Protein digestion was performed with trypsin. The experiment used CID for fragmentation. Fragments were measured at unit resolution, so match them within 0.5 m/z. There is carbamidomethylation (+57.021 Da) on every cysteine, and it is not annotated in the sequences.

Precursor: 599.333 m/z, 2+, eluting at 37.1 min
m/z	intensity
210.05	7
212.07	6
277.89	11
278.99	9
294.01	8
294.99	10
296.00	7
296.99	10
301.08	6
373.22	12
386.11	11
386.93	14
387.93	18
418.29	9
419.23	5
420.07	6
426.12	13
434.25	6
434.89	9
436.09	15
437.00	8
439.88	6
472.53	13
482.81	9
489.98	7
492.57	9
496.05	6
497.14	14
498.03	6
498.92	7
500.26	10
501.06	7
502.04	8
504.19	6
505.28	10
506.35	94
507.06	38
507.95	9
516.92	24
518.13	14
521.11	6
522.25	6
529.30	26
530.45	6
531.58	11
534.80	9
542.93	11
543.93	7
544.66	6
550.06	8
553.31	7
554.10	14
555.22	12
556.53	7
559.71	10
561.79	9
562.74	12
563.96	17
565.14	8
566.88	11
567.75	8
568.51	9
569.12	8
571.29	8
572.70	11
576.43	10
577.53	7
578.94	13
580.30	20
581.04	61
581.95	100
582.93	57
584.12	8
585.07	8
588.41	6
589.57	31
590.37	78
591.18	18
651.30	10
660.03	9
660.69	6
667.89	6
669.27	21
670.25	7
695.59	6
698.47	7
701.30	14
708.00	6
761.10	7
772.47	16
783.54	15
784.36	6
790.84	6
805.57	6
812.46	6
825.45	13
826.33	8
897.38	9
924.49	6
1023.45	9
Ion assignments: y3 at 373.22 | y8^2+ at 386.93 | b5 at 426.12 | b6 at 497.14 | b6 13C at 498.03 | y11^2+ at 506.35 | y5 at 529.30 | y5 13C at 530.45 | y12^2+ at 563.96 | b7-18 at 580.30 | prec-18^2+ at 590.37 | b8-18 at 651.30 | b8 at 669.27 | b8 13C at 670.25 | y7 at 701.30 | y8 at 772.47 | b10 or y9-18 at 825.45 | b11 at 924.49 | b12 at 1023.45
Peptide candidates:
1) ADPAAATAGVVVR, probability 0.99
Calculated monoisotopic mass: 1196.6513 Da | Cleavages seen: 8 of 12 | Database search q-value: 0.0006 | Stretches of unproven order: P3-A5, T7-A8, G9-V10